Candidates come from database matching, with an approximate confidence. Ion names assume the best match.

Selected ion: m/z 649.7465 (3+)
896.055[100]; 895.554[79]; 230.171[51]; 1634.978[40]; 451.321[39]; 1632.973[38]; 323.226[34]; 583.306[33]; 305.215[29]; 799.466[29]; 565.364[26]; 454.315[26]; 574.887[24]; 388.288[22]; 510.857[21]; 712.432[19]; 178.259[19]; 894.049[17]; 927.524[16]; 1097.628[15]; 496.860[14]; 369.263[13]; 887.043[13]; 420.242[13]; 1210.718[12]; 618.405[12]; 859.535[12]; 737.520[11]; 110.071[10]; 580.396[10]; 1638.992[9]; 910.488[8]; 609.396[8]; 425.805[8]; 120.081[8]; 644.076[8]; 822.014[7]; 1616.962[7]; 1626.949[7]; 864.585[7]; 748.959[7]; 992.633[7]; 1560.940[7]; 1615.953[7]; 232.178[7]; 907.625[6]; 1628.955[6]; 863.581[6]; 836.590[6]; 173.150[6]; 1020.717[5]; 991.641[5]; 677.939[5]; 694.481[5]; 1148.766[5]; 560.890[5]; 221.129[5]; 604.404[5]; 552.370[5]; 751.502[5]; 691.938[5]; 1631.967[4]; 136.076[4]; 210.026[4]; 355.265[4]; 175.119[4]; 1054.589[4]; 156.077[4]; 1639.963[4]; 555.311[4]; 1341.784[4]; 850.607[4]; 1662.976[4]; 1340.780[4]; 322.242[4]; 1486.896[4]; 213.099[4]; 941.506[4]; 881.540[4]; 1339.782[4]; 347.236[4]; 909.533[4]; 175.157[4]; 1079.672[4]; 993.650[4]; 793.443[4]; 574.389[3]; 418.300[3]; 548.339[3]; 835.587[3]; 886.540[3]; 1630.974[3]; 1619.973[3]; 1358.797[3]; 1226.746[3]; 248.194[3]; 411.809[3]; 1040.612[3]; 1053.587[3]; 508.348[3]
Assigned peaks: 451.321 is y1, 565.364 is y2, 712.432 is y3, 799.466 is y4, 927.524 is y5, 1040.612 is y6, 1097.628 is y7, 1210.718 is y8, 737.520 is b1, 369.263 is b1^2+, 850.607 is b2, 425.805 is b2^2+, 907.625 is b3, 454.315 is b3^2+, 1020.717 is b4, 510.857 is b4^2+, 1148.766 is b5, 574.887 is b5^2+, 618.405 is b6^2+, 691.938 is b7^2+, 748.959 is b8^2+, 548.339 is y2-17, 609.396 is b6-18^2+, 644.076 is precursor-17^3+, 120.081 is immonium F, 305.215 is intact tag
Top candidate: [TMTpro]-K[TMTpro]LGIQSFNK[TMTpro] (firm)
Mods: a TMTpro tag on the N-terminus, a TMTpro tag on K1 and a TMTpro tag on K9; Matched intensity: 32%; From protein: Hematopoietic progenitor cell antigen CD34 (Cd34, Q64314); Protein positions: 266-274; Protein's organism: Mus musculus; Neutral mass: 1946.218 Da; Residues the ladder does not order: none

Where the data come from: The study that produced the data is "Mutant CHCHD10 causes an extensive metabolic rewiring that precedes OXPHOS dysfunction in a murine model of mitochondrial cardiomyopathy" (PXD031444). Species sampled: Mus musculus. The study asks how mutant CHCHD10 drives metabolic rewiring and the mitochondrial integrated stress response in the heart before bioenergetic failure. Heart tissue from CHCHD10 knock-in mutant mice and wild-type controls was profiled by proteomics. The proteins had been digested by trypsin. Which instrument and fragmentation? Orbitrap Fusion Lumos and HCD.